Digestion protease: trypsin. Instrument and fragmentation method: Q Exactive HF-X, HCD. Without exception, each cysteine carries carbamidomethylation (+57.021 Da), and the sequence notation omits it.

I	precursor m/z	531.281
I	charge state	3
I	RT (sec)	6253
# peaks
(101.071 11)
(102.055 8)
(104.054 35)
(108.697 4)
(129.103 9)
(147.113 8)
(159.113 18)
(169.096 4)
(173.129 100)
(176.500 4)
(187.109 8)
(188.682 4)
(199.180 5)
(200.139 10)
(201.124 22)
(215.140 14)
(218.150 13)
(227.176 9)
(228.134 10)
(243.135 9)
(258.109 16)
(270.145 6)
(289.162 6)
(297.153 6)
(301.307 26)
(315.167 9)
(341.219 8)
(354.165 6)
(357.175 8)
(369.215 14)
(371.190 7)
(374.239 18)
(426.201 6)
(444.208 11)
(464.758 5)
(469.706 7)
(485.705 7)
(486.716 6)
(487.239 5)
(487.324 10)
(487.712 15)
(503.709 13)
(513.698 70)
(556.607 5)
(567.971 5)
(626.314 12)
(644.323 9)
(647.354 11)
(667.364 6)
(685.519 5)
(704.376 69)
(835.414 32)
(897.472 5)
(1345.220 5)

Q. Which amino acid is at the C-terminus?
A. That is lysine (K).

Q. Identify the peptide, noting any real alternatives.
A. SISVQELMGCLGVAK (confidence 0.99)

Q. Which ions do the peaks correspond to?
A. 101.07 = imm. Q, 102.06 = imm. E, 104.05 = imm. M, 129.10 = y1-H2O, 147.11 = y1, 159.11 = y3++, 169.10 = int(SV-H2O), 173.13 = a2, 187.11 = int(SV), 200.14 = y2-H2O, 201.12 = b2, 215.14 = int(EL-CO), 218.15 = y2, 228.13 = int(VQ), 243.14 = int(EL), 258.11 = int(QE), 270.15 = b3-H2O, 297.15 = int(SVQ-H2O), 315.17 = int(SVQ), 341.22 = int(LGVA), 357.18 = int(VQE), 369.22 = b4-H2O, 371.19 = int(QEL), 374.24 = y4, 444.21 = int(SVQE), 487.32 = y5, 626.31 = b6-H2O, 644.32 = b6, 647.35 = y6, 704.38 = y7, 835.41 = y8

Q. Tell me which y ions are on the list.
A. y1, y2, y3, y4, y5, y6, y7 and y8.